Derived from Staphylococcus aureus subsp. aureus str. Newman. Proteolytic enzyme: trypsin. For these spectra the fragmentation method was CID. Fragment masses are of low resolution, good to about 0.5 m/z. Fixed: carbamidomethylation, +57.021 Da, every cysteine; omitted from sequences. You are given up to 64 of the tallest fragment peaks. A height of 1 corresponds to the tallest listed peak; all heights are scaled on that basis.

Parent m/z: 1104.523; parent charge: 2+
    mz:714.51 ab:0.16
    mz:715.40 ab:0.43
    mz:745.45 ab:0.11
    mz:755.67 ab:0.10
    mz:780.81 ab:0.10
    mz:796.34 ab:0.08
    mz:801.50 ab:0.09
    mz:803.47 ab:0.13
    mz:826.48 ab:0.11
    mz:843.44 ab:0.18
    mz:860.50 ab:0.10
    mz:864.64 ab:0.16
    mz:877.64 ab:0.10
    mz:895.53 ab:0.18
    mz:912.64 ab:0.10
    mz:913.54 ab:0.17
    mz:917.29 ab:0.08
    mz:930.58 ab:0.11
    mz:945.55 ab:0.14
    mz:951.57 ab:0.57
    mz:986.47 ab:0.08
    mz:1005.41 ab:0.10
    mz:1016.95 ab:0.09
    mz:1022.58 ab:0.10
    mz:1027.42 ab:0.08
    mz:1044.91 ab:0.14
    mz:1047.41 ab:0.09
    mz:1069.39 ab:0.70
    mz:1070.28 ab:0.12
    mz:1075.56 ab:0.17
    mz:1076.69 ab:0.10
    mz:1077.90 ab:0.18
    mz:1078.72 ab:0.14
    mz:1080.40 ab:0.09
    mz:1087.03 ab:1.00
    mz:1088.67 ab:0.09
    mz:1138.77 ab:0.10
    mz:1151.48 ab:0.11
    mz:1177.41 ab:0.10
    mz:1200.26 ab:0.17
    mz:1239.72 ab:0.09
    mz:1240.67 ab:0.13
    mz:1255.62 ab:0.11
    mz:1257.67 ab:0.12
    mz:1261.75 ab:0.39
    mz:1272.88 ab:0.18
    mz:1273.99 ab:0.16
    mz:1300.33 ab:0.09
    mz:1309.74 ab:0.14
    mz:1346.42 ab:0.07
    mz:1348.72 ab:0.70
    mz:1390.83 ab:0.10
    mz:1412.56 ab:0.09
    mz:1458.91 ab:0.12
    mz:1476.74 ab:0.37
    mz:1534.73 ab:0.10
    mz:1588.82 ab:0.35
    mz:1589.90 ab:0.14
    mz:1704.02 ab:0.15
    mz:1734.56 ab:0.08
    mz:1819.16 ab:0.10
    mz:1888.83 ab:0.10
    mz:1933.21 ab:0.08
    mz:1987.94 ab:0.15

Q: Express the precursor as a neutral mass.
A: Neutral mass = 2 × (m/z − 1.00728) = 2207.031 Da.

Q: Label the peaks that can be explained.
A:
- 714.51: b6-H2O+
- 715.40: b6-NH3+
- 843.44: b7-NH3+
- 860.50: b7+
- 864.64: y8+
- 930.58: b8-NH3+
- 951.57: y9+
- 1239.72: b10-H2O+
- 1240.67: b10-NH3+
- 1257.67: b10+
- 1261.75: y11+
- 1348.72: y12+
- 1476.74: y13+
- 1588.82: b13-NH3+
- 1589.90: y14+
- 1704.02: y15+
- 1888.83: b16-NH3+
- 1987.94: b17-NH3+

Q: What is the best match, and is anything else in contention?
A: QFNDNLQSYFSNFTQAVGK
Confidence: 99%

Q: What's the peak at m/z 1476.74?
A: You are looking at y13+ at m/z 1476.74, which corresponds to the last 13 residues (QSYFSNFTQAVGK), charge 1+.